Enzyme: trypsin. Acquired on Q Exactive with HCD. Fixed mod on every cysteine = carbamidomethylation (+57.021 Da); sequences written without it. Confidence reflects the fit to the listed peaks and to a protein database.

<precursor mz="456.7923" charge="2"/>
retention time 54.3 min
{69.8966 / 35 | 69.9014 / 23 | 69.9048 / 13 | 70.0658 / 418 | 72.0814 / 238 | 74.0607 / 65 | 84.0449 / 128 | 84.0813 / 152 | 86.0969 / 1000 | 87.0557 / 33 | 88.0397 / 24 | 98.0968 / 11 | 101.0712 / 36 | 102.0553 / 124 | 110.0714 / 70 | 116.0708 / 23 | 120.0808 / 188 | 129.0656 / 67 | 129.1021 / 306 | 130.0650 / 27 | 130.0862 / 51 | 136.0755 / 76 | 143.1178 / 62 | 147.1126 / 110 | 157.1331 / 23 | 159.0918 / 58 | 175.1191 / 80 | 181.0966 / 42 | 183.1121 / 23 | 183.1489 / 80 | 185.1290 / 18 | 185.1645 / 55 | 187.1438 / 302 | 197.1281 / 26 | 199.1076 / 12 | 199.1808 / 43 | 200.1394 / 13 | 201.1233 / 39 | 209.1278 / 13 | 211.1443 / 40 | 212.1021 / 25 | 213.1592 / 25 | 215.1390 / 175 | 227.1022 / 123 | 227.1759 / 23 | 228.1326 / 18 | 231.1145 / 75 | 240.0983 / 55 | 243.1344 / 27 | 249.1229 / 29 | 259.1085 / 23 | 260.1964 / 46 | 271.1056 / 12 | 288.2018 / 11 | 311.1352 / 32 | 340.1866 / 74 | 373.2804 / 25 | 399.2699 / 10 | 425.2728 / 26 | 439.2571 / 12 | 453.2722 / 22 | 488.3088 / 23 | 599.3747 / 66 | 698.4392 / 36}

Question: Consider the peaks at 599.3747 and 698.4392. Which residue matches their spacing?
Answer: That is a gap of 99.0645, so it matches valine (V) (residue mass 99.0684).

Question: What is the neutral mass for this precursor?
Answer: The m/z less the proton mass (1.00728), all multiplied by 2, is 911.570 Da.

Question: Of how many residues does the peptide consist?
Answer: Number of residues: 8.

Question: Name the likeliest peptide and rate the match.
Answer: TLVPELIK
Confidence in the match: 0.99

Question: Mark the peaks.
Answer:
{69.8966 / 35 unassigned | 69.9014 / 23 unassigned | 69.9048 / 13 unassigned | 70.0658 / 418 imm. P | 72.0814 / 238 imm. V | 74.0607 / 65 a1 | 84.0449 / 128 imm. E-18 | 84.0813 / 152 imm. K-17 | 86.0969 / 1000 imm. L/I | 87.0557 / 33 unassigned | 88.0397 / 24 unassigned | 98.0968 / 11 unassigned | 101.0712 / 36 unassigned | 102.0553 / 124 imm. E | 110.0714 / 70 unassigned | 116.0708 / 23 unassigned | 120.0808 / 188 unassigned | 129.0656 / 67 unassigned | 129.1021 / 306 y1-18 | 130.0650 / 27 unassigned | 130.0862 / 51 y1-17 | 136.0755 / 76 unassigned | 143.1178 / 62 unassigned | 147.1126 / 110 y1 | 157.1331 / 23 unassigned | 159.0918 / 58 unassigned | 175.1191 / 80 unassigned | 181.0966 / 42 unassigned | 183.1121 / 23 unassigned | 183.1489 / 80 unassigned | 185.1290 / 18 unassigned | 185.1645 / 55 internal LV-28 | 187.1438 / 302 a2 | 197.1281 / 26 b2-18 | 199.1076 / 12 internal PE-28 | 199.1808 / 43 internal LI-28 | 200.1394 / 13 unassigned | 201.1233 / 39 unassigned | 209.1278 / 13 unassigned | 211.1443 / 40 unassigned | 212.1021 / 25 unassigned | 213.1592 / 25 internal LV | 215.1390 / 175 b2 | 227.1022 / 123 internal PE | 227.1759 / 23 internal LI | 228.1326 / 18 unassigned | 231.1145 / 75 unassigned | 240.0983 / 55 unassigned | 243.1344 / 27 internal EL | 249.1229 / 29 unassigned | 259.1085 / 23 unassigned | 260.1964 / 46 y2 | 271.1056 / 12 unassigned | 288.2018 / 11 unassigned | 311.1352 / 32 unassigned | 340.1866 / 74 internal PEL | 373.2804 / 25 y3 | 399.2699 / 10 unassigned | 425.2728 / 26 unassigned | 439.2571 / 12 internal LVPE | 453.2722 / 22 internal PELI | 488.3088 / 23 unassigned | 599.3747 / 66 y5 | 698.4392 / 36 y6}

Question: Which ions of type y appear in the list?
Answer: y1, y2, y3, y5 and y6.

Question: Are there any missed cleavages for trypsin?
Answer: No.